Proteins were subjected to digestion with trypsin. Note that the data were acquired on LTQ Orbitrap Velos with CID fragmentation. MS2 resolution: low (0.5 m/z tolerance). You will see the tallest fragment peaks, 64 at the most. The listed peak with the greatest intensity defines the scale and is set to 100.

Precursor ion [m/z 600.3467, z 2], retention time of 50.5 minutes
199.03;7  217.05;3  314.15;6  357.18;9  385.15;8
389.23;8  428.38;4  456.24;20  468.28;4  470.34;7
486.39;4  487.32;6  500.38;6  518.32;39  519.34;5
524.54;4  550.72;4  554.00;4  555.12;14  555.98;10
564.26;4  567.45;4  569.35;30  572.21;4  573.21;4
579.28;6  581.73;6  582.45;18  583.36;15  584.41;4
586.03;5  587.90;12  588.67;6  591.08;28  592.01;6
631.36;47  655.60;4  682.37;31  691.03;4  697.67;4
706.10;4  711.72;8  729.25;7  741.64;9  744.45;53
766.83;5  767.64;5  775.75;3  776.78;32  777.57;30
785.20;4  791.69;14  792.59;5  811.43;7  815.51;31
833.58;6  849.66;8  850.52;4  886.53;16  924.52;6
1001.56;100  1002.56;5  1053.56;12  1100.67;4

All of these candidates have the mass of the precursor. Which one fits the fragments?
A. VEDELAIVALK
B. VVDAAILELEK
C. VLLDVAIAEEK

Answer: B
b and y ion matches: 6 for A, 18 for B and 4 for C.

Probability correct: 0.99
Annotated peaks: {"y9": 1001.56, "y6": 744.45, "y5": 631.36, "y4": 518.32, "b7": 682.37, "y7": 815.51, "b6": 569.35, "b5": 456.24, "y8": 886.53, "b10": 1053.56, "a4": 357.18, "y3": 389.23, "b4": 385.15, "b8": 811.43, "b2": 199.03, "b9": 924.52, "b3": 314.15, "y4 isotope": 519.34, "y9 isotope": 1002.56, "y10": 1100.67}